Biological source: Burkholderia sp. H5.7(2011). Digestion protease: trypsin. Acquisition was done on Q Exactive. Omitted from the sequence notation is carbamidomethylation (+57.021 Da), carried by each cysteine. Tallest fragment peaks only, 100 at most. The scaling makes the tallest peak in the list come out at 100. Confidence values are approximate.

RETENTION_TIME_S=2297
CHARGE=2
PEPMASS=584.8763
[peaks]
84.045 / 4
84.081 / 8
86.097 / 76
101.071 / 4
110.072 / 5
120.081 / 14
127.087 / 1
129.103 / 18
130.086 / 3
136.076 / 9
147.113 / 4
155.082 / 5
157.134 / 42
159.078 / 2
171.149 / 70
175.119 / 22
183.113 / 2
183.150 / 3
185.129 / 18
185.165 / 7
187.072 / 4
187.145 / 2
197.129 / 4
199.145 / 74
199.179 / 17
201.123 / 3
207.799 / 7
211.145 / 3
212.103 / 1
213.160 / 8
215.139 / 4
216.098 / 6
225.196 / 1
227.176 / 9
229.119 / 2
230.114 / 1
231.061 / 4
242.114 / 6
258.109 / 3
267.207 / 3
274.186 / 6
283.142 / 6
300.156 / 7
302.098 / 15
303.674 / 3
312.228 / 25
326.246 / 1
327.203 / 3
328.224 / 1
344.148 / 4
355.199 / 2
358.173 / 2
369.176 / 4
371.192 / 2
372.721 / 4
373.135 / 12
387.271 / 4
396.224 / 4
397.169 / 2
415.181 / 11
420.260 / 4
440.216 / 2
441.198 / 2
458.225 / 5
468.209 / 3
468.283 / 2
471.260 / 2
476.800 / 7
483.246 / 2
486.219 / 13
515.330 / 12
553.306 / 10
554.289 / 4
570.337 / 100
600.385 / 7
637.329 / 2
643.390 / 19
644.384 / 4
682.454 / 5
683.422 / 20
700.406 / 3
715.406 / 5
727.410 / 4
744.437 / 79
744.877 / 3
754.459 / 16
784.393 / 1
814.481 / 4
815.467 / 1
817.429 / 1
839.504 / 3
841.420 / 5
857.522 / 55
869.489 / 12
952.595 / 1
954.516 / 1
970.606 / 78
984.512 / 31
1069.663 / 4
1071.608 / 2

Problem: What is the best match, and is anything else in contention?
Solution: VVLLTQQIVR
How sure: very high, 99%

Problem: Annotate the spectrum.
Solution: immonium Q-NH3 = 84.045 | immonium L/I = 86.097 | immonium Q = 101.071 | a2 = 171.149 | y1 = 175.119 | internal VL-CO = 185.165 | internal LT-CO = 187.145 | internal LT-H2O = 197.129 | b2 = 199.145 | internal LL-CO = 199.179 | internal TQ-H2O = 212.103 | internal VL = 213.160 | internal LT = 215.139 | internal LL = 227.176 | internal TQ = 230.114 | y2 = 274.186 | b3 = 312.228 | internal VLL = 326.246 | internal LLT = 328.224 | internal TQQ = 358.173 | y6^2+ = 372.721 | y3 = 387.271 | y7-H2O^2+ = 420.260 | internal LTQQ = 471.260 | y8-H2O^2+ = 476.800 | y4 = 515.330 | y5 = 643.390 | y6-NH3 = 727.410 | y6 = 744.437 | y7-H2O = 839.504 | y7 = 857.522 | y8-H2O = 952.595 | y8 = 970.606
Probable co-eluting peptide: ALDDAIPANLR, charge 2, m/z 584.82; its peaks: b2 = 185.129 | b3 = 300.156 | b4 = 415.181 | b5 = 486.219 | y5 = 570.337 | y6 = 683.422 | y7 = 754.459 | y8 = 869.489 | y9 = 984.512